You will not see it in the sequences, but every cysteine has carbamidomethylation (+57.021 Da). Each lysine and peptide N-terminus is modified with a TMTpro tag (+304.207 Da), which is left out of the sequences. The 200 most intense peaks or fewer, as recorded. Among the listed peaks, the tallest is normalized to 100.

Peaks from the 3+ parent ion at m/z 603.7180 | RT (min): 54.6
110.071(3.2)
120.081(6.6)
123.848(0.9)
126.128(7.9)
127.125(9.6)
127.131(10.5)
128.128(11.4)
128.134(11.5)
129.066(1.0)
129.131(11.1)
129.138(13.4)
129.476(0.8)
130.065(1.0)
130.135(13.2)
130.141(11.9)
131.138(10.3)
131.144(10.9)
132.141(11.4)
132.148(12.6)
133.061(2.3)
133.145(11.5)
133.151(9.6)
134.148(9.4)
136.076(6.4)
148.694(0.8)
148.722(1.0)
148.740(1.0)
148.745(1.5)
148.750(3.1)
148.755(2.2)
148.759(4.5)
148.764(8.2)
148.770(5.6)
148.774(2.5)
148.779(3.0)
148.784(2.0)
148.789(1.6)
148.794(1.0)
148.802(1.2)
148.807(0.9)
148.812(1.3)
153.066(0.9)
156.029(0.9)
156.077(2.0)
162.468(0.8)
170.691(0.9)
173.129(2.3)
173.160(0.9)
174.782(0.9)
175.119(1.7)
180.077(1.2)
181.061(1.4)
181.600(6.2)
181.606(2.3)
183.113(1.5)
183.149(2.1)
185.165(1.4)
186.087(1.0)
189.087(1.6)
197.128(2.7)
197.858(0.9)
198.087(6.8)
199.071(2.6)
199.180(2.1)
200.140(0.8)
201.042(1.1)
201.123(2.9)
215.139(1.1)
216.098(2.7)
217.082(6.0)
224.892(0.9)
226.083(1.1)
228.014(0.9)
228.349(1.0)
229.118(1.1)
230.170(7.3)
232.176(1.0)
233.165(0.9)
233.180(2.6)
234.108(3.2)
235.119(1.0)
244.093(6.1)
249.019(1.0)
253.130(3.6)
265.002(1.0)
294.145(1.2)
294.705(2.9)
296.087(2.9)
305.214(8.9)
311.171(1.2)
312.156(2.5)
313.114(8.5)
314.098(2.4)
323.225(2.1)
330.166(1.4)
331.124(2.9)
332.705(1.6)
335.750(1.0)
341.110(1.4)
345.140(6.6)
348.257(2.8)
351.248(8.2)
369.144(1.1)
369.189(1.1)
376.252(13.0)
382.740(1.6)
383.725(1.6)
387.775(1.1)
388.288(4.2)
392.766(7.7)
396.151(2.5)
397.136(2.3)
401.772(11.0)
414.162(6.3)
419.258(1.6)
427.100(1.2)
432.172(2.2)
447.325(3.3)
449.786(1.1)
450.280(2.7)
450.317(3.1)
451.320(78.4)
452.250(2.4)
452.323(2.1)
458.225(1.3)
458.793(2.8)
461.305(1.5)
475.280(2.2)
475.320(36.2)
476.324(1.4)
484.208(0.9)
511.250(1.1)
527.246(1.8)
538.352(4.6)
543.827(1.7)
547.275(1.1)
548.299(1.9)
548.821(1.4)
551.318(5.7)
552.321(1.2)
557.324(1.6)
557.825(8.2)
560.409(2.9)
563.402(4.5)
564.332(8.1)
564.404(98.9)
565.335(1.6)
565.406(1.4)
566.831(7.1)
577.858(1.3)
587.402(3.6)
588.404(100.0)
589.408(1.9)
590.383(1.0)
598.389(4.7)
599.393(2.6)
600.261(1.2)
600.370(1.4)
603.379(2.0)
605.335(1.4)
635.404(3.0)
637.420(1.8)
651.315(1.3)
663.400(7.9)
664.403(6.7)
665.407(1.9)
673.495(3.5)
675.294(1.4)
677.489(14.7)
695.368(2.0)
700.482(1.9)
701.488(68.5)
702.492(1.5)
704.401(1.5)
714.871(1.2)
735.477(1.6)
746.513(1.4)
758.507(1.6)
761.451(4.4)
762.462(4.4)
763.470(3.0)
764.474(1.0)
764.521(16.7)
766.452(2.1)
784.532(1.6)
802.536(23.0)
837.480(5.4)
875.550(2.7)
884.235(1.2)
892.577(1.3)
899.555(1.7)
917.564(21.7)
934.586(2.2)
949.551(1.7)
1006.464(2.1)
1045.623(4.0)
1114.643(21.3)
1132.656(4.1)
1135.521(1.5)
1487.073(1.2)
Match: AVLITDQSILK
P(correct): 0.99
Calculated mass: 1808.1268 Da | Precursor error: +2.9 ppm | Backbone bonds with an ion: 10 of 10 | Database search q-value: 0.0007 | Measured neutral mass: 1808.132 Da | Order taken from the database: none
Identified fragments: b3 588.404; y2 564.404; y1 451.320; b4 701.488; b2 475.320; b5 802.536; b6 917.564; b8-H2O 1114.643; y4 764.521; y3 677.489; reporter 129.138; reporter 130.135; b1 376.252; reporter 132.148; reporter 130.141; reporter 133.145; reporter 128.134; reporter 128.128; reporter 132.141; reporter 129.131; reporter 131.144; reporter 127.131; reporter 131.138; reporter 133.151; reporter 127.125; reporter 134.148; tag ion 305.214; DQS-H2O internal 313.114; reporter 126.128; QS-H2O internal 198.087; TDQ internal 345.140; DQ internal 244.093; TD internal 217.082; b8 1132.656; b7 1045.623; a4 673.495; a2 447.325; DQS internal 331.124; a3 560.409; SI internal 201.123; a1 348.257; QS internal 216.098; y5-NH3 875.550; IT-H2O internal 197.128; TD-H2O internal 199.071; ITD-H2O internal 312.156; SI-CO internal 173.129; TDQS internal 432.172; y1 13C 452.323; b3 13C 589.408; b6-H2O 899.555; b5-H2O 784.532; TD-CO internal 189.087; SI-H2O internal 183.113; b4 13C 702.492; ITD internal 330.166; y4-H2O 746.513; b2 13C 476.324; y2 13C 565.406; ITDQ internal 458.225; y5 892.577; IT internal 215.139

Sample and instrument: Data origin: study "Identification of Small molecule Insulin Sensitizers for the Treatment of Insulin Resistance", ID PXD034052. Source species: Mus musculus. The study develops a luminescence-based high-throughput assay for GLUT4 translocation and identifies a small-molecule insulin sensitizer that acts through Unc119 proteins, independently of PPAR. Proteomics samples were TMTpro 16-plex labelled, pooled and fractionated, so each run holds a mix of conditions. Sample details: multiplex: pooled TMTpro-16plex channels of mixed experimental conditions. Proteins were digested with trypsin. Fragment spectra were generated by HCD and measured on Orbitrap Eclipse.